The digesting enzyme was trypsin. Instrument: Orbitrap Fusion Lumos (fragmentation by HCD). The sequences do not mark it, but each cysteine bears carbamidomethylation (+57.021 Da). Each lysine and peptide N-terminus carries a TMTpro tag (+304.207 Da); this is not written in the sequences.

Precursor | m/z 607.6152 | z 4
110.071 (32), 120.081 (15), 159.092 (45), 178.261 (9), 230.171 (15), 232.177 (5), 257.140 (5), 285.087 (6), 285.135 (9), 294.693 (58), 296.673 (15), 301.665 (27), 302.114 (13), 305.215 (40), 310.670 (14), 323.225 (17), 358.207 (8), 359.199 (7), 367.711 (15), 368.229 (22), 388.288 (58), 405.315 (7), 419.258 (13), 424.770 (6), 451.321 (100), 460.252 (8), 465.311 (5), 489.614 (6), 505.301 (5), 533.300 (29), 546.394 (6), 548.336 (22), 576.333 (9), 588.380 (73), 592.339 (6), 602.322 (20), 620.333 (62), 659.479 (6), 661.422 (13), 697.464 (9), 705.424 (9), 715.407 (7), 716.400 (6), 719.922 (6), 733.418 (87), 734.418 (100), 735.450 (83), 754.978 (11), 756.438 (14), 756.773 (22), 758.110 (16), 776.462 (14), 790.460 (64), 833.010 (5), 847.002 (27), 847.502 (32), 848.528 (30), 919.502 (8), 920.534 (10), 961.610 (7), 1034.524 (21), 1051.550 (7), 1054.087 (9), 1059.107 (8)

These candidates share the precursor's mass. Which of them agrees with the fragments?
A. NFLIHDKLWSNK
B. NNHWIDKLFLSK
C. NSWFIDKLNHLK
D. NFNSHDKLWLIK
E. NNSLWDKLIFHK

Answer: E

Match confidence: 0.99
Matched peaks:
| m/z | ion |
|---|---|
| 110.071 | imm(H) |
| 120.081 | imm(F) |
| 159.092 | imm(W) |
| 257.140 | int(FH-CO) |
| 285.135 | int(FH) |
| 294.693 | y2++ |
| 302.114 | int(WD) |
| 305.215 | whole tag |
| 368.229 | y3++ |
| 419.258 | b1 |
| 424.770 | y4++ |
| 451.321 | y1 |
| 465.311 | y6+++ |
| 505.301 | a2 |
| 533.300 | b2 |
| 546.394 | int(KL) |
| 548.336 | int(DK) |
| 588.380 | y2 |
| 592.339 | a3 |
| 602.322 | b3-H2O |
| 620.333 | b3 |
| 659.479 | int(KLI) |
| 661.422 | int(DKL) |
| 697.464 | y6++ |
| 705.424 | a4 |
| 715.407 | b4-H2O |
| 733.418 | b4 |
| 734.418 | int(WDK) |
| 735.450 | y3 |
| 754.978 | y7++ |
| 790.460 | b8++ |
| 847.002 | b9++ |
| 847.502 | int(LWDK) |
| 848.528 | y4 |
| 919.502 | b5 |
| 920.534 | b10++ |
| 961.610 | y5 |
| 1034.524 | b6 |